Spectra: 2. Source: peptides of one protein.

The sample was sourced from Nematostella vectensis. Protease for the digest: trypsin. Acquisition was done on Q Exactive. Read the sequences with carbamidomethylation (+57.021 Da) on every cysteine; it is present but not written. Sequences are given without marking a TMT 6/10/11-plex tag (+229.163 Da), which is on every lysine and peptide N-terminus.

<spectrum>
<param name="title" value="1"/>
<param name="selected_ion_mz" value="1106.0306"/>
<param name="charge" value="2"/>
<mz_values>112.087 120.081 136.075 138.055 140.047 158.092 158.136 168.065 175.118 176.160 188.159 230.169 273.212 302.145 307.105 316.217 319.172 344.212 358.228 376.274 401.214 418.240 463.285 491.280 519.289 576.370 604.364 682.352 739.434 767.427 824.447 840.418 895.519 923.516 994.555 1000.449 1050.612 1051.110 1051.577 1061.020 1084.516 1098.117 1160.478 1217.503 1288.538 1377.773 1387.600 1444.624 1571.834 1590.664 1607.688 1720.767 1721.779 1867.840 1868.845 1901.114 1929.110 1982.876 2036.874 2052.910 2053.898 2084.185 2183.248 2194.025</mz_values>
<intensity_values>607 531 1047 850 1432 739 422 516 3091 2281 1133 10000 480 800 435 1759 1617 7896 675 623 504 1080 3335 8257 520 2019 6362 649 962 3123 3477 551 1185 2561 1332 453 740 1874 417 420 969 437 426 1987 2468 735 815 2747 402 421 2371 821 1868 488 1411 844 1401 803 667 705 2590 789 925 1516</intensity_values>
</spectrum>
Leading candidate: NFLYGVAGCCGTYTVGSR
Confidence in the match: 99%
Other candidates: n/a
Fragment annotation: y1 +R at 175.118, y3 +GS at 319.172, y4 +V at 418.240, y5 +T at 519.289, y6 +Y at 682.352, y8 +GT at 840.418, y9 +C at 1000.449, y10 +C at 1160.478, y11 +G at 1217.503, y12 +A at 1288.538, y13 +V at 1387.600, y14 +G at 1444.624, y15 +Y at 1607.688, y16 +L at 1720.767, y17 +F at 1867.840, b1 +N at 344.212, b2 +F at 491.280, b3 +L at 604.364, b4 +Y at 767.427, b5 +G at 824.447, b6 +V at 923.516, b7 +A at 994.555, b8 +G at 1051.577, y1-NH3 at 158.092, y3-NH3 at 302.145, y4-NH3 at 401.214, y15-NH3 at 1590.664, a1 at 316.217, a2 at 463.285, a3 at 576.370, a4 at 739.434, a6 at 895.519, imm(R-NH3) at 112.087, imm(F) at 120.081, imm(Y) at 136.075, tag ion at 230.169

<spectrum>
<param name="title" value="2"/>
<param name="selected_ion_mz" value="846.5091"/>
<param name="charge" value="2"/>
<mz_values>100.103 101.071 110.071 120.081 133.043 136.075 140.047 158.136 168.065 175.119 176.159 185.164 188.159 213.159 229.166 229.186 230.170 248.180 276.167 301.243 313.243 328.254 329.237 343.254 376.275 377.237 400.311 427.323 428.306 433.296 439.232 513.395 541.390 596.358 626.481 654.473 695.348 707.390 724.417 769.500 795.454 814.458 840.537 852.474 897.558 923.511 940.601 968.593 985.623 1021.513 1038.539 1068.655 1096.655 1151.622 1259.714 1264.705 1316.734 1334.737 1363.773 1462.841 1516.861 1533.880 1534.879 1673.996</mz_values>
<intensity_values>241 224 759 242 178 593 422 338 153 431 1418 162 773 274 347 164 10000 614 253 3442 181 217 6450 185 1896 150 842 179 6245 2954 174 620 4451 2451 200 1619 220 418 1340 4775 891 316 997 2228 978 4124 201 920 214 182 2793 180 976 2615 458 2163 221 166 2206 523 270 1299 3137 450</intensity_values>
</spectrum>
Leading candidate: VVILDAGAQYGK
Confidence in the match: 99%
Other candidates: n/a
Fragment annotation: y1 +K at 376.275, y2 +G at 433.296, y3 +Y at 596.358, y4 +Q at 724.417, y5 +A at 795.454, y6 +G at 852.474, y7 +A at 923.511, y8 +D at 1038.539, y9 +L at 1151.622, y10 +I at 1264.705, y11 +V at 1363.773, b1 +V at 329.237, b2 +V at 428.306, b3 +I at 541.390, b4 +L at 654.473, b5 +D at 769.500, b6 +A at 840.537, b7 +G at 897.558, b8 +A at 968.593, b9 +Q at 1096.655, b10 +Y at 1259.714, b11 +G at 1316.734, y4-NH3 at 707.390, y8-NH3 at 1021.513, a1 at 301.243, a2 at 400.311, a3 at 513.395, a4 at 626.481, a8 at 940.601, a9 at 1068.655, int VI-CO at 185.164, int VI at 213.159, imm(Q) at 101.071, imm(Y) at 136.075, tag ion at 230.170

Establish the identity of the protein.
GMP synthase (glutamine-hydrolyzing) (NEMVEDRAFT_v1g191624, A7SNA7).

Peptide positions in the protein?
VVILDAGAQYGK (36-47), NFLYGVAGCCGTYTVGSR (213-230).

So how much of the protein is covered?
The coverage comes to 30 of 701 residues, or 4%.